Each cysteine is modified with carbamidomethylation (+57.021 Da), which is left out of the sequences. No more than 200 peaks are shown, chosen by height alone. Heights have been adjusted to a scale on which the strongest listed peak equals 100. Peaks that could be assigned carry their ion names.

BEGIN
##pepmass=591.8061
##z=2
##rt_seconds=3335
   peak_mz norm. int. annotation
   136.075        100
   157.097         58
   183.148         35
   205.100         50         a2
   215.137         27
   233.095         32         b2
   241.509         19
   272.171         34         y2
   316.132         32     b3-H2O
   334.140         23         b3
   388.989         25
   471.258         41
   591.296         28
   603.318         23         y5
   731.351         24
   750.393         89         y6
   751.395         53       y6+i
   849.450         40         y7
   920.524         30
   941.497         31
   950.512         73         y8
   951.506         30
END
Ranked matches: {"TMTVFSLMPR": "99%"}
Formula: C52H87N13O14S2; Calculated mass: 1181.5937 Da; Cleavages seen: 5 of 9; Protein's organism: Caenorhabditis elegans; Neutral mass: 1181.598 Da; Order not shown by the fragments: T1-M2, S6-M8, P9-R10

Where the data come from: The sample comes from Caenorhabditis elegans. Recorded for this sample: material: embryos; treatment: heat stress (26 °C); extract: GFP-Trap immunoprecipitation. The peptides result from digestion with trypsin. The spectra come from Orbitrap Exploris 480, and fragmentation was by HCD.